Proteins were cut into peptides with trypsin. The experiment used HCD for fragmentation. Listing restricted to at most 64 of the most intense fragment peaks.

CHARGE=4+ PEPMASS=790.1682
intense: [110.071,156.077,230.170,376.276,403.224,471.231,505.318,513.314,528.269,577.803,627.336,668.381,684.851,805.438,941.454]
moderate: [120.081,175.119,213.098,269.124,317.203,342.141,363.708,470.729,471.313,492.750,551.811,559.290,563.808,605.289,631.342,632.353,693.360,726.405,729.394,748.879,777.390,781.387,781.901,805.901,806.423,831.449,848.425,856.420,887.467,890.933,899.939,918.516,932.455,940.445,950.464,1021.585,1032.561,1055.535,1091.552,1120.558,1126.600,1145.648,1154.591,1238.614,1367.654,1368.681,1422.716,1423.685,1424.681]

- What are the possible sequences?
  [+229.1629]-QRPDEEAVVDQGGTSTILNIHYEK[+229.1629], probability 98%

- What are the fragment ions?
  110.071 [H immonium], 230.170 [intact tag], 363.708 [b_4^2], 376.276 [y_1], 403.224 [y_4^2], 492.750 [b_6^2], 505.318 [y_2], 528.269 [b_7^2], 577.803 [b_8^2], 627.336 [b_9^2], 668.381 [y_3], 684.851 [b_10^2], 726.405 [b_4], 748.879 [b_11^2], 777.390 [b_12^2], 805.438 [y_4], 805.901 [b_13^2], 831.449 [y_13^2], 856.420 [b_14^2], 890.933 [b_15-H2O^2], 899.939 [b_15^2], 918.516 [y_5], 941.454 [b_16-H2O^2], 950.464 [b_16^2], 1032.561 [y_6], 1055.535 [b_7], 1120.558 [b_19^2], 1126.600 [a_8], 1145.648 [y_7], 1154.591 [b_8], 1368.681 [b_10]

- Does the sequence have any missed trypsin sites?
  None were missed.

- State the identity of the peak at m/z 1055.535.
  The peak at m/z 1055.535 belongs to b_7, i.e. the first 7 residues (QRPDEEA), charge 1+.

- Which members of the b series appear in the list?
  b4, b6, b7, b8, b9, b10, b11, b12, b13, b14, b15, b16 and b19.

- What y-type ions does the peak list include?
  y1, y2, y3, y4, y5, y6, y7 and y13.